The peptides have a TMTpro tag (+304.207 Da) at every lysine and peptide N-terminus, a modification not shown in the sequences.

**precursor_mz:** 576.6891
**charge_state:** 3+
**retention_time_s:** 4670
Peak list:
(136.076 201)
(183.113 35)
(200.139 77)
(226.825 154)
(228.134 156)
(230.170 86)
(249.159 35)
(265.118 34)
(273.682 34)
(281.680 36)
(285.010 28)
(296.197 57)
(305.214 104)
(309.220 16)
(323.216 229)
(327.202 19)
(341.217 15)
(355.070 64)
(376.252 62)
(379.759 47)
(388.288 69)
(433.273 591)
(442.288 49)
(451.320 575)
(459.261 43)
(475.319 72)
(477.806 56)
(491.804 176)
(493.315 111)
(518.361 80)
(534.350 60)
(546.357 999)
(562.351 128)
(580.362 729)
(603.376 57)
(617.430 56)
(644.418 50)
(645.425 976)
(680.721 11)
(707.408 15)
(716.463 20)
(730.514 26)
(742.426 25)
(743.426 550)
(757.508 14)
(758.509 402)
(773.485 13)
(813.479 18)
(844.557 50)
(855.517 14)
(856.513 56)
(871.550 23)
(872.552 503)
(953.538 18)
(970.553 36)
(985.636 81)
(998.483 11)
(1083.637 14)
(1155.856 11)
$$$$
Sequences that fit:
* QIVLNLYEK	secure
PTMs: only the fixed ones
Calculated monoisotopic mass: 1727.0479 Da
Backbone bonds with an ion: 8 of 8
Order taken from the database: none
Labelled peaks: y1 = 451.32; y2 = 580.36; y3 = 743.43; y4 = 856.51; y5 = 970.55; y6 = 1083.64; b1 = 433.27; b2 = 546.36; b3 = 645.43; b4 = 758.51; b5 = 872.55; b6 = 985.64; y2-H2O = 562.35; y2-H2O 2+ = 281.68; a2 = 518.36; a3 = 617.43; a4 = 730.51; a5 = 844.56; int LN-CO = 200.14; int LN = 228.13; int VLN = 327.20; int LNL = 341.22; immonium Y = 136.08; tag ion = 305.21

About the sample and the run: Digest: trypsin. Which instrument? Orbitrap Fusion Lumos.